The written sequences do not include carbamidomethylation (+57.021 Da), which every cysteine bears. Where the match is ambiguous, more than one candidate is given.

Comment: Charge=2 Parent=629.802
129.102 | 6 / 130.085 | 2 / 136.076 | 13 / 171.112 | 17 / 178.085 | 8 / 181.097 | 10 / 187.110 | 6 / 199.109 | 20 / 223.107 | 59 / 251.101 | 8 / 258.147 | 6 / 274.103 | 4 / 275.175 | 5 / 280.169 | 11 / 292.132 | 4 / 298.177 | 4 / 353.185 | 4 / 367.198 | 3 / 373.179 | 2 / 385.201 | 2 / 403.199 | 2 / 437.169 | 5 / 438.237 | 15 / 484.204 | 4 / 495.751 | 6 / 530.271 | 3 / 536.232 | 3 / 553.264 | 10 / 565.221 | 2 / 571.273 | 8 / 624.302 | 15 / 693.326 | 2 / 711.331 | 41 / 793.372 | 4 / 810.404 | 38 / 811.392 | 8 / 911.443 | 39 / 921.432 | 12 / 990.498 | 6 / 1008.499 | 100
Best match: SYPTVSADYQK
Estimated confidence: almost certain
Elemental formula: C56H83N13O20
Calculated monoisotopic mass: 1257.5877 Da
Intensity explained: 91%
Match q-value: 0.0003
Neutral mass: 1257.589 Da
Matched peaks: 129.10 y1-H2O, 130.09 y1-NH3, 136.08 Y immonium, 171.11 internal PT-CO, 181.10 internal PT-H2O, 187.11 internal VS, 199.11 internal PT, 223.11 a2, 251.10 b2, 258.15 y2-NH3, 274.10 internal SAD, 275.18 y2, 280.17 internal PTV-H2O, 292.13 internal YQ, 298.18 internal PTV, 437.17 internal SADY, 438.24 y3, 495.75 y9-H2O++, 530.27 b5-H2O, 536.23 y4-NH3, 553.26 y4, 571.27 internal PTVSAD, 624.30 y5, 693.33 y6-H2O, 711.33 y6, 793.37 y7-NH3, 810.40 y7, 911.44 y8, 990.50 y9-H2O, 1008.50 y9

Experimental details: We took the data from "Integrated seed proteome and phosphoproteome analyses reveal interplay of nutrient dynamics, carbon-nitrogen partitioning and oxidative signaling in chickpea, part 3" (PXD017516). Species: Cicer arietinum. The protein sample was treated with trypsin for digestion. These spectra were measured on TripleTOF 6600.